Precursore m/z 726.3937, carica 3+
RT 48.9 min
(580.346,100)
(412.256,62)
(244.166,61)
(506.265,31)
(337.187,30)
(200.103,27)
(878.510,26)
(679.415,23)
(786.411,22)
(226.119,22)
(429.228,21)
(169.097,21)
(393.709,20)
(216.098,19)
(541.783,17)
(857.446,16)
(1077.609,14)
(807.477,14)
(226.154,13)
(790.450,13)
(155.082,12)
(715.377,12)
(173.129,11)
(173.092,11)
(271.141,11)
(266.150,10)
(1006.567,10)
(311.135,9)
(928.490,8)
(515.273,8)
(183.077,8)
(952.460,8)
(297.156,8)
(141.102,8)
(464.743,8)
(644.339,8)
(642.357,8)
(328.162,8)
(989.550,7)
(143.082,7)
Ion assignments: y2 +PK (244.166), y4 +PA (412.256), y6 +PA (580.346), y7 +V (679.415), y8 +Q (807.477), y9 +A (878.510), y10 +Q (1006.567), y11 +A (1077.609), b2 +SQ (216.098), b6 (644.339), b7 +A (715.377), b8 +A (786.411), b8²⁺ (393.709), b9 +A (857.446), b9²⁺ (429.228), b10 +A (928.490), b10²⁺ (464.743), b11²⁺ +T (515.273), y2-H2O (226.154), y8-NH3 (790.450), y10-NH3 (989.550), b11-H2O²⁺ (506.265), b12-H2O²⁺ (541.783), internal PA-CO (141.102), internal AA (143.082), internal AT-H2O (155.082), internal PA (169.097), internal AT (173.092), internal AQ (200.103), internal PAP (266.150), internal AQA (271.141), internal QAQ (328.162), internal PAPA (337.187)
Best hit: SQTKAQAAAATAAQAQVPAPAPK
Certainty: 99%
Modified residues: none
Formula: C93H157N29O31
Theoretical neutral mass: 2176.1600 Da
Mass error: -0.3 ppm
Bonds covered: 15 of 22
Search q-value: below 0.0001
From protein: Ribosomal protein L29 (RPL29, A0A9L0SIR1)
Residues: 141-163
Species: Equus caballus
Neutral mass: 2176.159 Da

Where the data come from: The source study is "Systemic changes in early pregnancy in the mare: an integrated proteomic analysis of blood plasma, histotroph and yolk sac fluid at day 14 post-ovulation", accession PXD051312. Source species: Equus caballus. Proteolytic enzyme: trypsin. Note that fragmentation was by HCD.